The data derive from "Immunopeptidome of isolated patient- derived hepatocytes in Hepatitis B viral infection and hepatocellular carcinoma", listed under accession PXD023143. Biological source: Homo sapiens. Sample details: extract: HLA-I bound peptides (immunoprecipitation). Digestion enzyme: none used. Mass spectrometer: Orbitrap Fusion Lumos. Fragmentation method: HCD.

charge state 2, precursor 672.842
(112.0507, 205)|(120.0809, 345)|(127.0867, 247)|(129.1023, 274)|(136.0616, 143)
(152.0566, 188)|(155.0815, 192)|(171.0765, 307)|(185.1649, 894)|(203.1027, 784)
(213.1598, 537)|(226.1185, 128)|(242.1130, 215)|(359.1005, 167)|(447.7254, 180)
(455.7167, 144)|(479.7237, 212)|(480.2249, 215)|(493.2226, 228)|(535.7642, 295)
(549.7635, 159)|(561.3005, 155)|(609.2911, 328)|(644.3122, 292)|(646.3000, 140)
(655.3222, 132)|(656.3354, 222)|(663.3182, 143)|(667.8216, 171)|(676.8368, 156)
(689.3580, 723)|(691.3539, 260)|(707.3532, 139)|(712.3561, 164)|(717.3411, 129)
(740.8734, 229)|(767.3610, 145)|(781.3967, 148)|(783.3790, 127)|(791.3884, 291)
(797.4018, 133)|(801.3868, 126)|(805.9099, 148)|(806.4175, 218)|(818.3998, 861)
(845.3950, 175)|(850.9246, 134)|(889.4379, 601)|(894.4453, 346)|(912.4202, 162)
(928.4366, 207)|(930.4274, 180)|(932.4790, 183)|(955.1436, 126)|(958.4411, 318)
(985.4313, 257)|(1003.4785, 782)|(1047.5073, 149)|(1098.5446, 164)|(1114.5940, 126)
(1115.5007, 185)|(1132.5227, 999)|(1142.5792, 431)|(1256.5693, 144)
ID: VLENAEGARTTPS (confident, 99%)
Mods: none
Chemical formula: C55H93N17O22
Theoretical neutral mass: 1343.6681 Da
Explained intensity: 41%
Bonds covered: 7 of 12
Taxon: Homo sapiens
Observed mass: 1343.669 Da
Fragment assignments:
y2 +PS 203.1027
y5 +RTT 561.3005
y7 +GA 689.3580
y8 +E 818.3998
y9 +A 889.4379
y10 +N 1003.4785
y11 +E 1132.5227
b2 +VL 213.1598
b11 1142.5792
y11-NH3 1115.5007
b8-NH3 767.3610
a2 185.1649